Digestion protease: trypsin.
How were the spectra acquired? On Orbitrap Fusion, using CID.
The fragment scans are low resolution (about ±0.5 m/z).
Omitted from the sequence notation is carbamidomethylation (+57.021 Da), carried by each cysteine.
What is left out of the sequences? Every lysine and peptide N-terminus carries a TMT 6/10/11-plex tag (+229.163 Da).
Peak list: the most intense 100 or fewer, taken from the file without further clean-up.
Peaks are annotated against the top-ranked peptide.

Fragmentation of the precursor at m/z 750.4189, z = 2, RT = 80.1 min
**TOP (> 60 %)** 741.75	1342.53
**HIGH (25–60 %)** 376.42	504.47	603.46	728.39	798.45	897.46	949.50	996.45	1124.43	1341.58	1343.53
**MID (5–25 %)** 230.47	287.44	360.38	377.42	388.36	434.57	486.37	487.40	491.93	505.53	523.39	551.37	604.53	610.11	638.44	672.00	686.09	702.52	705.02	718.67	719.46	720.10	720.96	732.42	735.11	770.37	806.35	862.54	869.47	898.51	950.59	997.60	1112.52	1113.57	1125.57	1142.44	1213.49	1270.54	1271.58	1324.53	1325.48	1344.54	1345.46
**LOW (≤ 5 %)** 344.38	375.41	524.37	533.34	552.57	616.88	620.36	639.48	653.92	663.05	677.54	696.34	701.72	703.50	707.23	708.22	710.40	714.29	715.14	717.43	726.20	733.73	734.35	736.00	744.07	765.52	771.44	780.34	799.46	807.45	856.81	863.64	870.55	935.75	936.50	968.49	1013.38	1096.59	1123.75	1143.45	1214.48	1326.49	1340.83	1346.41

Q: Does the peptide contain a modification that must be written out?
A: No, nothing to report.

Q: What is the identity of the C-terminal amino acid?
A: Lysine [K].

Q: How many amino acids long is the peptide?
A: Its length is 9 residues.

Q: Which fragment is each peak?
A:
m/z 376.42: y1 +K
m/z 504.47: y2 +Q
m/z 603.46: y3 +V
m/z 702.52: y4 +V
m/z 862.54: y5 +C
m/z 949.50: y6 +S
m/z 1112.52: y7 +Y
m/z 1213.49: y8 +T
m/z 388.36: b2 +GT
m/z 551.37: b3 +Y
m/z 638.44: b4 +S
m/z 798.45: b5 +C
m/z 897.46: b6 +V
m/z 996.45: b7 +V
m/z 1124.43: b8 +Q
m/z 486.37: y2-H2O
m/z 487.40: y2-NH3
m/z 533.34: b3-H2O
m/z 620.36: b4-H2O
m/z 780.34: b5-H2O
m/z 360.38: a2
m/z 523.39: a3
m/z 869.47: a6
m/z 1096.59: a8
m/z 741.75: prec-H2O++
m/z 377.42: y1 isotope
m/z 505.53: y2 isotope
m/z 552.57: b3 isotope
m/z 604.53: y3 isotope
m/z 639.48: b4 isotope
m/z 703.50: y4 isotope
m/z 799.46: b5 isotope
m/z 863.64: y5 isotope
m/z 898.51: b6 isotope
m/z 950.59: y6 isotope
m/z 997.60: b7 isotope
m/z 1113.57: y7 isotope
m/z 1125.57: b8 isotope
m/z 1214.48: y8 isotope

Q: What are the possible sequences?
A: GTYSCVVQK, 0.99

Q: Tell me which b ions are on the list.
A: b2, b3, b4, b5, b6, b7 and b8.

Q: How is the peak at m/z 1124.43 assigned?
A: Assignment for m/z 1124.43: b8, i.e. the first 8 residues (GTYSCVVQ), charge 1+.

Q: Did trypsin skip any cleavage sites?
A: None.

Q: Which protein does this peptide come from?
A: T-lymphocyte activation antigen CD80 (Cd80, Q00609), residues 115 to 123.